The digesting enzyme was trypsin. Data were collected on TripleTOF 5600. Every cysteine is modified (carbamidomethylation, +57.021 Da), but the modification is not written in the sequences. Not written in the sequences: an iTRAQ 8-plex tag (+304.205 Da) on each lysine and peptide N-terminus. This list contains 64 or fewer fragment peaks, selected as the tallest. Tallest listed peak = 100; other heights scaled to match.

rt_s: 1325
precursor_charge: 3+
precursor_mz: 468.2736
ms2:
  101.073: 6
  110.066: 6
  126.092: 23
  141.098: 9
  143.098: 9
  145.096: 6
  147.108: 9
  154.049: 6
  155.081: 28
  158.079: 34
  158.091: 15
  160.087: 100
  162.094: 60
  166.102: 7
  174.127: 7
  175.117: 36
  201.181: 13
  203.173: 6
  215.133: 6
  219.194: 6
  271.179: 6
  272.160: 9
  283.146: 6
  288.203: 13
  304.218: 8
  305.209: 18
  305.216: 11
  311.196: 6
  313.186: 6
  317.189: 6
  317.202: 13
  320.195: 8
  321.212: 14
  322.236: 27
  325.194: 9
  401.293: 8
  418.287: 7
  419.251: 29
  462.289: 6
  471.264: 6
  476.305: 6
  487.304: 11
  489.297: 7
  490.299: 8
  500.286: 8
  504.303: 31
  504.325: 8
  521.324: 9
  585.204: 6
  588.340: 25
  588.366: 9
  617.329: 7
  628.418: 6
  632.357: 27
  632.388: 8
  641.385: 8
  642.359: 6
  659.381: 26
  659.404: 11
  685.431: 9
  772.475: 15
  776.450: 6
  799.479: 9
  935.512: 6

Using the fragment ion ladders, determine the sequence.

The neutral mass calculated from the precursor m/z 468.2736 and charge 3+ is 1401.799 Da.

The y series is read from the C-terminus and starts from water plus a proton (19.018):
y1 175.117: +156.099 = R
y2 288.203: +113.086 = L/I
y3 401.293: +113.090 = L/I
y5 628.418: +227.125 = a gap that could be A + R, or L/I + N, or Q + V
y6 685.431: +57.013 = G
y7 799.479: +114.048 = N
The gap from the last y ion to the whole peptide (MH+) is 603.33, which corresponds to residues not identified by this step

b series, reading in from the N-terminus, initial value a proton (1.007):
b1 419.251: +418.244 = N with the terminal +304.21
b2 490.299: +71.048 = A

Given the precursor mass, the b ion at 490.299 and the y ion at 799.479 break bonds that are 114.04 apart: N

Result: NANNG<gap 227.125>LLR, incomplete where a mass is shown. L stands for leucine or isoleucine, which have the same mass.

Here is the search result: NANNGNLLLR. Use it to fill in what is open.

The gap of 227.125 is NL, calculated 227.127.
Its calculated mass is 1401.800 Da, and the precursor gives 1401.799.

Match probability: 99%
Annotation:
y1-NH3+ 158.091
y1+ 175.117
y2-NH3+ 271.179
y2+ 288.203
y3+ 401.293
b1+ 419.251
a2+ 462.289
b2+ 490.299
y5+ 628.418
y6+ 685.431
y7+ 799.479